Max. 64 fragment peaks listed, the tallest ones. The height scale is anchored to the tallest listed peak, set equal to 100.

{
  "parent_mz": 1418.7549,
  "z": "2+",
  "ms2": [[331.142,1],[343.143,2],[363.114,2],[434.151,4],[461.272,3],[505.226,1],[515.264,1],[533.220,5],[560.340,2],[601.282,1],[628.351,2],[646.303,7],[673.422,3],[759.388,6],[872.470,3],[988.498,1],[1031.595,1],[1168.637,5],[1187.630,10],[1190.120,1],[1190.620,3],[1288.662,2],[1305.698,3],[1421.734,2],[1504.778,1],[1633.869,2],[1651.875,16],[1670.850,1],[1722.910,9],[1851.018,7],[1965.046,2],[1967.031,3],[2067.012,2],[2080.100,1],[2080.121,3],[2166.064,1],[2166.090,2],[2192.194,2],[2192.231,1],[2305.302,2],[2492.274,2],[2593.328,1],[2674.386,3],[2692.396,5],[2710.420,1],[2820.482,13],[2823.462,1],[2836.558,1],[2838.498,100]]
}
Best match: MAC(+57.02)AVLLLDKAPTFHHMQVLVNTVK - very high, 99%
Modified residues: carbamidomethylation on C3; Chemical formula: C127H210N34O33S3; Calculated monoisotopic mass: 2835.4962 Da; Error: -0.3 ppm; Bonds covered: 12 of 24; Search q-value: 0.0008; Neutral mass: 2835.495 Da
Fragment ions: 646.303 b6; 759.388 b7; 1168.637 y10; 533.220 b5; 434.151 b4; 673.422 y6; 872.470 b8; 461.272 y4; 1305.698 y11; 363.114 b3; 560.340 y5; 1288.662 y11-17; 1965.046 y17; 505.226 a5; 1031.595 y9

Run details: Sampled organism(s): Nematostella vectensis. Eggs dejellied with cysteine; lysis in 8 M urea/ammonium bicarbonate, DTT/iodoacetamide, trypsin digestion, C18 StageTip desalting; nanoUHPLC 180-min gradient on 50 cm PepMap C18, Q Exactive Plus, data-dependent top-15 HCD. The protein sample was treated with trypsin for digestion. Processing: isotope clusters collapsed and converted to charge 1; other peaks left as measured.